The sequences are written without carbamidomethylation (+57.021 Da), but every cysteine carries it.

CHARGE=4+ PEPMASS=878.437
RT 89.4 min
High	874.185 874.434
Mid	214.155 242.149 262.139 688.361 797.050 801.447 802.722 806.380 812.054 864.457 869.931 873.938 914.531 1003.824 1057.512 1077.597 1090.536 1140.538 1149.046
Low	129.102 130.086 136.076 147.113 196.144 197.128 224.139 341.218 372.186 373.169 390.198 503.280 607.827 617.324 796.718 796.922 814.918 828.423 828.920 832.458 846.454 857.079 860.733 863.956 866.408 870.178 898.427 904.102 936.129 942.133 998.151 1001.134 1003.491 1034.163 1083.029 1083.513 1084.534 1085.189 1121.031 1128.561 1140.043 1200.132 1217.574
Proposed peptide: QLVAVNRWYSEGAYRCSQAGHYLLANIQDK
Est. probability: 90%
Chemical formula: C155H236N46O46S
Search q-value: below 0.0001
Species: Trichoplusia ni
Assigned peaks: 129.102 y1-H2O, 130.086 y1-NH3, 136.076 Y immonium, 147.113 y1, 214.155 a2, 224.139 b2-H2O, 242.149 b2, 262.139 y2, 341.218 b3, 372.186 y3-H2O, 373.169 y3-NH3, 390.198 y3, 503.280 y4, 607.827 y10²⁺, 617.324 y5, 688.361 y6, 801.447 y7, 812.054 b21³⁺, 866.408 b22³⁺, 873.938 precursor-H2O⁴⁺, 874.185 precursor-NH3⁴⁺, 874.434 precursor-NH3⁴⁺ M+1, 904.102 b23³⁺, 914.531 y8, 1003.491 b26³⁺, 1003.824 b26³⁺ M+1, 1057.512 y27³⁺, 1077.597 y9, 1083.029 y19²⁺, 1090.536 y28³⁺, 1140.043 b20-H2O²⁺, 1140.538 b20-NH3²⁺, 1149.046 b20²⁺, 1217.574 b21²⁺

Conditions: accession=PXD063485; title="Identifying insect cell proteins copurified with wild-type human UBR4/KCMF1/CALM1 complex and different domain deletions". Biological source: Trichoplusia ni. Sample conditions: strain: High Five cells; material: purified recombinant human UBR4/KCMF1/CALM1 complex with copurified insect proteins; extract: HisTrap affinity and size-exclusion purification. The protease used was trypsin. Mass spectrometer: Orbitrap Exploris 480. Fragmentation method: HCD.